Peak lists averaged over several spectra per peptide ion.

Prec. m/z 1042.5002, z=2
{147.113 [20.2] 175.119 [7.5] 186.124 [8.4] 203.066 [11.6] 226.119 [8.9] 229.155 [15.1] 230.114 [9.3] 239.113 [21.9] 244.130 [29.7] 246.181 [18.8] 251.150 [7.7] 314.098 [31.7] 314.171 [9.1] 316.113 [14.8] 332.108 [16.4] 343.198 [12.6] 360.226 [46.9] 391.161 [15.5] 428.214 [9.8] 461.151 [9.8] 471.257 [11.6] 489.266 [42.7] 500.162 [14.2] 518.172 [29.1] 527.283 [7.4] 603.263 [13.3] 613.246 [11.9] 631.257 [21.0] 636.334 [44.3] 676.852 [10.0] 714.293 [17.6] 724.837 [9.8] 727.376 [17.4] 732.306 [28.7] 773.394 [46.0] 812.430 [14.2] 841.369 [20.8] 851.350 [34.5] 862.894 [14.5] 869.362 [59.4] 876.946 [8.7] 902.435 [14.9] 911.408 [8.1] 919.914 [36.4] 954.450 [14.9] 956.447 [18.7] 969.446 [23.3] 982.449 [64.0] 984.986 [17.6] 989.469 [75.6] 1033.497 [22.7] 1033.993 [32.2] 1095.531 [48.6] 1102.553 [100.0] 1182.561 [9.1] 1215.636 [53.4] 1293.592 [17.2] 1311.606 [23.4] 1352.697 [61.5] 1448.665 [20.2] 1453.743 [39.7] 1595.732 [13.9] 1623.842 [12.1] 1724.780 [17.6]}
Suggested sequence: DSEEGLTHILSEHFENVK (99%)
Modifications: none
Elemental formula: C90H138N24O33
Backbone bonds with an ion: 17 of 17
Protein's organism: Escherichia coli
Peak identities:
{147.113 [20.2][y1] 175.119 [7.5][?] 186.124 [8.4][?] 203.066 [11.6][b2] 226.119 [8.9][?] 229.155 [15.1][y2-NH3] 230.114 [9.3][?] 239.113 [21.9][int. TH] 244.130 [29.7][?] 246.181 [18.8][y2] 251.150 [7.7][int. HI] 314.098 [31.7][b3-H2O] 314.171 [9.1][?] 316.113 [14.8][int. EEG] 332.108 [16.4][b3] 343.198 [12.6][y3-NH3] 360.226 [46.9][y3] 391.161 [15.5][int. FEN] 428.214 [9.8][?] 461.151 [9.8][b4] 471.257 [11.6][y4-H2O] 489.266 [42.7][y4] 500.162 [14.2][b5-H2O] 518.172 [29.1][b5] 527.283 [7.4][?] 603.263 [13.3][a6] 613.246 [11.9][b6-H2O] 631.257 [21.0][b6] 636.334 [44.3][y5] 676.852 [10.0][y11^2+] 714.293 [17.6][b7-H2O] 724.837 [9.8][b13^2+] 727.376 [17.4][y12^2+] 732.306 [28.7][b7] 773.394 [46.0][y6] 812.430 [14.2][y14^2+] 841.369 [20.8][a8] 851.350 [34.5][b8-H2O] 862.894 [14.5][b15^2+] 869.362 [59.4][b8] 876.946 [8.7][y15^2+] 902.435 [14.9][y7] 911.408 [8.1][b16-NH3^2+] 919.914 [36.4][b16^2+] 954.450 [14.9][a9] 956.447 [18.7][?] 969.446 [23.3][b17^2+] 982.449 [64.0][b9] 984.986 [17.6][y17^2+] 989.469 [75.6][y8] 1033.497 [22.7][prec-H2O^2+] 1033.993 [32.2][prec-NH3^2+] 1095.531 [48.6][b10] 1102.553 [100.0][y9] 1182.561 [9.1][b11] 1215.636 [53.4][y10] 1293.592 [17.2][b12-H2O] 1311.606 [23.4][b12] 1352.697 [61.5][y11] 1448.665 [20.2][b13] 1453.743 [39.7][y12] 1595.732 [13.9][b14] 1623.842 [12.1][y14] 1724.780 [17.6][b15]}

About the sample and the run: Source organism: Escherichia coli. Fragmentation was done with HCD.